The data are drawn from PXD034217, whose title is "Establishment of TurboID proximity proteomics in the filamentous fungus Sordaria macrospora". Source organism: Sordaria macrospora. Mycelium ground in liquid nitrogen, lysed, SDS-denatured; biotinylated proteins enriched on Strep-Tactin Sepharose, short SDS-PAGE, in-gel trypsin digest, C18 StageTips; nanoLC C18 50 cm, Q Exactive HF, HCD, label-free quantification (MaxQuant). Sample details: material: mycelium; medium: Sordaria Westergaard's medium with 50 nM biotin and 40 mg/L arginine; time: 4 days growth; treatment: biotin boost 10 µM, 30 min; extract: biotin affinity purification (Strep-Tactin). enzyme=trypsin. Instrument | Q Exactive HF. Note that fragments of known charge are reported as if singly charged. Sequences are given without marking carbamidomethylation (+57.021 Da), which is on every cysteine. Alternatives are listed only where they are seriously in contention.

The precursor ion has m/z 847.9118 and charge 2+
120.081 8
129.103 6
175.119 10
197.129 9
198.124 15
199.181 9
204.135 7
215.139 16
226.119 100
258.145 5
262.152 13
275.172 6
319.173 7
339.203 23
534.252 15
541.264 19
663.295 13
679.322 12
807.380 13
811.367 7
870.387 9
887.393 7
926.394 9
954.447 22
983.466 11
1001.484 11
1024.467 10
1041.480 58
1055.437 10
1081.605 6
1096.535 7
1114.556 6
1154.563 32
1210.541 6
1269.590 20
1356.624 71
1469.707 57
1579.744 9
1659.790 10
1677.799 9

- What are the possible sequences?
  PQISDISFQCSLGSR (confident)

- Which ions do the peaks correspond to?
  120.081	imm. F
175.119	y1
198.124	a2
226.119	b2
258.145	SLG internal
262.152	y2
319.173	y3
339.203	b3
541.264	b5
679.322	y6
807.380	y7
954.447	y8
1041.480	y9
1154.563	y10
1269.590	y11
1356.624	y12
1469.707	y13
1579.744	y14-18

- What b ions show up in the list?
  b2, b3 and b5.

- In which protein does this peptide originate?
  Elongation factor 3 (SMACR_03040, A0A8S8ZNZ7), residues 694 to 708.

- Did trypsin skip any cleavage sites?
  Zero missed sites.